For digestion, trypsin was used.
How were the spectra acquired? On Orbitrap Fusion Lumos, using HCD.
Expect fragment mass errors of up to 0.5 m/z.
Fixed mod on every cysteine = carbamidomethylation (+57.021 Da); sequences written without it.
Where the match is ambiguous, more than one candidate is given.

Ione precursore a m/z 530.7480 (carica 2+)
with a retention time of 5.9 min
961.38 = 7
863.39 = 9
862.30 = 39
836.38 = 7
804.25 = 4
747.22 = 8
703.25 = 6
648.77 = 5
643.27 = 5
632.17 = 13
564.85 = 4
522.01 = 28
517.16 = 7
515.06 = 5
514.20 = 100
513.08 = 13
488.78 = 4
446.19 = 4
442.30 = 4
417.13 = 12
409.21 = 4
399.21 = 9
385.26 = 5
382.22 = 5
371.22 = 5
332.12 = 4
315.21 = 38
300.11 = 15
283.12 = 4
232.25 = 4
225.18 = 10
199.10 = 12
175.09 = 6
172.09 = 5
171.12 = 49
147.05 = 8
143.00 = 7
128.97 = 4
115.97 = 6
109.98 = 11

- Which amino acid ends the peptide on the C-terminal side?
  That is lysine (K).

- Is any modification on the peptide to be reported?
  No modification to report.

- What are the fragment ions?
  147.05 y(1) +K, 332.12 y(3) +NA, 446.19 y(4) +N, 517.16 y(5) +A, 632.17 y(6) +D, 747.22 y(7) +D, 862.30 y(8) +D, 961.38 y(9) +V, 199.10 b(2) +VV, 128.97 y(1)-18, 315.21 y(3)-17, 171.12 a(2), 522.01 precursor-18(2+), 863.39 y(8) 13C

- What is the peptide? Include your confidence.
  VVDDDANNAK, 99%

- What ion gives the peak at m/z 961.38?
  Peak at m/z 961.38, assigned y(9): the last 9 residues (VDDDANNAK), charge 1+.

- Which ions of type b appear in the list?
  b2.

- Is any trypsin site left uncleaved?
  No missed sites.